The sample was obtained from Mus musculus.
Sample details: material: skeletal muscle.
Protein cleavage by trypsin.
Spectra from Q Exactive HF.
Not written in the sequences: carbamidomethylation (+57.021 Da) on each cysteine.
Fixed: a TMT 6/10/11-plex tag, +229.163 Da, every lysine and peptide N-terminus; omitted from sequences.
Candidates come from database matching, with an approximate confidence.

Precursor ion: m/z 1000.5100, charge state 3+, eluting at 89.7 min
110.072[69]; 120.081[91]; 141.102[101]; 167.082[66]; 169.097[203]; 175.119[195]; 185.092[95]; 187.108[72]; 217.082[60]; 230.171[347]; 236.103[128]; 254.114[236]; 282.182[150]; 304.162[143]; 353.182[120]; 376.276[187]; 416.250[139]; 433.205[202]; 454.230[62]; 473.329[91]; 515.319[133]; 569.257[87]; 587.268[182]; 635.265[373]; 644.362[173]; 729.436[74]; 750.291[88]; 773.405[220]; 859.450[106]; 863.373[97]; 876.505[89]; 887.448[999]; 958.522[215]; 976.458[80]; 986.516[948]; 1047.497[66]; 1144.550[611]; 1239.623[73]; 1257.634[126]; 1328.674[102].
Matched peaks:
m/z 141.102: internal PA-CO
m/z 167.082: internal PS-H2O
m/z 169.097: internal PA
m/z 175.119: y(1)
m/z 185.092: internal PS
m/z 187.108: internal SV
m/z 217.082: internal TD
m/z 230.171: cleaved tag
m/z 282.182: internal ALP
m/z 304.162: y(2)
m/z 416.250: b(1)
m/z 433.205: y(3)
m/z 515.319: b(2)
m/z 587.268: internal PSSVTD
m/z 635.265: y(5)
m/z 644.362: b(3)
m/z 750.291: y(6)
m/z 773.405: b(4)
m/z 859.450: a(5)
m/z 863.373: y(7)
m/z 887.448: b(5)
m/z 958.522: a(6)
m/z 976.458: y(8)
m/z 986.516: b(6)
m/z 1047.497: y(9)
m/z 1144.550: y(10)
m/z 1239.623: b(9)-H2O
m/z 1257.634: b(9)
m/z 1328.674: y(12)
Peptide call: WVEENVPSSVTDVALPALLDSDEER - 99%
Modified residues: only the fixed ones
Theoretical neutral mass: 2998.4974 Da
Intensity explained: 84%
Cleavages seen: 17 of 24
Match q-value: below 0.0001
Order not shown by the fragments: P7-S9, V10-V13, A14-L15, S21-D22